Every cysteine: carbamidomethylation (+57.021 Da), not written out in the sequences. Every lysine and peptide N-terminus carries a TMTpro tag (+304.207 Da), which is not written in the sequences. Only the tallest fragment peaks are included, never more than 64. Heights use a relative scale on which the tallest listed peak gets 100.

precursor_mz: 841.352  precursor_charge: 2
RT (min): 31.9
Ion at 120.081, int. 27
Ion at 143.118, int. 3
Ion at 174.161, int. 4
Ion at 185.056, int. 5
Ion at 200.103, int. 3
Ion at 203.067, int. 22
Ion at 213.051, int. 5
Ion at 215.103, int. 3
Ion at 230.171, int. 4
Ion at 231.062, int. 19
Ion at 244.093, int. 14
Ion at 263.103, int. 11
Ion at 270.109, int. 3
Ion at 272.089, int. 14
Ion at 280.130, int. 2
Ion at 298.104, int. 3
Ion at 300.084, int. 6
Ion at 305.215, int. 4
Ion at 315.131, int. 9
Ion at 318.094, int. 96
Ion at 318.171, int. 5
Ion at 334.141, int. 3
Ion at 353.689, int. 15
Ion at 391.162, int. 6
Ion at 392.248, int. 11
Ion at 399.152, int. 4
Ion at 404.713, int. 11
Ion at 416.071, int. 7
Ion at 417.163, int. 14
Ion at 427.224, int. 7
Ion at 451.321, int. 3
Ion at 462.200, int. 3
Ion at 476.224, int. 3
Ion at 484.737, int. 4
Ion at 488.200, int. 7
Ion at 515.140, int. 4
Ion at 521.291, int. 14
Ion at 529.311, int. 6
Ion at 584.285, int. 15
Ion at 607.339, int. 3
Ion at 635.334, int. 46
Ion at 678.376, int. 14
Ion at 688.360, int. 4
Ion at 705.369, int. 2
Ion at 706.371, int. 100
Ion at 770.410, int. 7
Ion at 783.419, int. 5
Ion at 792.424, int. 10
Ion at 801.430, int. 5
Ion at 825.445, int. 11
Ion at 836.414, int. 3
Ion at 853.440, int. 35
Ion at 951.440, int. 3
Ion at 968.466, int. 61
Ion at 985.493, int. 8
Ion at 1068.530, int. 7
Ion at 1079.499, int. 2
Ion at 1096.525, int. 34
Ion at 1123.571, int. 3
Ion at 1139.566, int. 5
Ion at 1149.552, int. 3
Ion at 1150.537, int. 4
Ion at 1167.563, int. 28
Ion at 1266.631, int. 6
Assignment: SENAFDQAVDS[+79.9663]D (99%)
Calculated monoisotopic mass: 1680.6841 Da; Backbone bonds with an ion: 9 of 11; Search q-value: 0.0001; Source protein: Ectonucleoside triphosphate diphosphohydrolase 3 (Entpd3, Q8BFW6); Protein positions: 518-529; Neutral mass: 1680.689 Da
Fragment annotation:
* 120.081 = immonium F
* 200.103 = int. QA
* 203.067 = y2-H3PO4
* 215.103 = int. VD
* 244.093 = int. EN
* 263.103 = int. FD
* 305.215 = whole tag
* 315.131 = int. ENA
* 318.094 = y3-H3PO4
* 334.141 = int. AFD
* 391.162 = int. FDQ
* 392.248 = b1
* 416.071 = y3
* 417.163 = y4-H3PO4
* 462.200 = int. ENAF
* 488.200 = y5-H3PO4
* 515.140 = y4
* 521.291 = b2
* 607.339 = a3
* 635.334 = b3
* 678.376 = a4
* 688.360 = b4-H2O
* 706.371 = b4
* 825.445 = a5
* 836.414 = b5-NH3
* 853.440 = b5
* 951.440 = b6-NH3
* 968.466 = b6
* 1068.530 = a7
* 1079.499 = b7-NH3
* 1096.525 = b7
* 1139.566 = a8
* 1149.552 = b8-H2O
* 1150.537 = b8-NH3
* 1167.563 = b8
* 1266.631 = b9

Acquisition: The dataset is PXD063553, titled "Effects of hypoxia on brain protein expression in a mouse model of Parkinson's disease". The sample was sourced from Mus musculus. Digestion protease: trypsin. Ion dissociation was performed by HCD.